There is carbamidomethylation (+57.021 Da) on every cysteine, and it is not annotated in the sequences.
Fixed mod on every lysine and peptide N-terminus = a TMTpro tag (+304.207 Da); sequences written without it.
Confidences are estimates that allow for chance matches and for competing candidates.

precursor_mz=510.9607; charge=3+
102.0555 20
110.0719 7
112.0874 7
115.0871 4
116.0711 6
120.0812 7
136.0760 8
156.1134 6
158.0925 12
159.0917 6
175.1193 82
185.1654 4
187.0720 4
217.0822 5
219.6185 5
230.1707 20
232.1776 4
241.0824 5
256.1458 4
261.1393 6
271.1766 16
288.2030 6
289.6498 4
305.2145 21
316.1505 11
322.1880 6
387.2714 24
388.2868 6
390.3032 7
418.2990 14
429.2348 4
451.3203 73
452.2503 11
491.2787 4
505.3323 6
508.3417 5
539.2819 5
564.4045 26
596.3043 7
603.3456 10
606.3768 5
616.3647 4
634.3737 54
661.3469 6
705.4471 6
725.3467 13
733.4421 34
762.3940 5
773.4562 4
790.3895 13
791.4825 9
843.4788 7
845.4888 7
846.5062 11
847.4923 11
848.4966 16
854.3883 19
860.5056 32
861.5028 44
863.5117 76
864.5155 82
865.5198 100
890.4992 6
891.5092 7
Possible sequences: {"M(+15.99)SGEELLK": "fairly high, 90%"}
PTMs: oxidation on M1
Elemental formula: C54[13C]14H117N11[15N]4O21S
Calculated monoisotopic mass: 1529.8620 Da
Intensity explained: 20%
Cleavages seen: 7 of 7
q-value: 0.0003
Neutral mass: 1529.860 Da
Residues whose order the peaks leave open: none
Labelled peaks: E immonium (102.0555); tag ion (305.2145); y(1) (451.3203); b(1) (452.2503); b(2) (539.2819); y(2) (564.4045); b(3) (596.3043); b(4)-CH4SO (661.3469); b(4) (725.3467); b(5)-CH4SO (790.3895); b(5) (854.3883)

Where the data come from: organism=Arabidopsis thaliana. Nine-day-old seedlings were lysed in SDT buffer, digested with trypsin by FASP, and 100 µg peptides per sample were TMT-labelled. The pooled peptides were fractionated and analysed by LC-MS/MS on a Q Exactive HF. Conditions of this sample: material: seedlings; medium: MS solid medium. Protease: trypsin. Spectra were acquired by HCD fragmentation; the instrument was Q Exactive HF.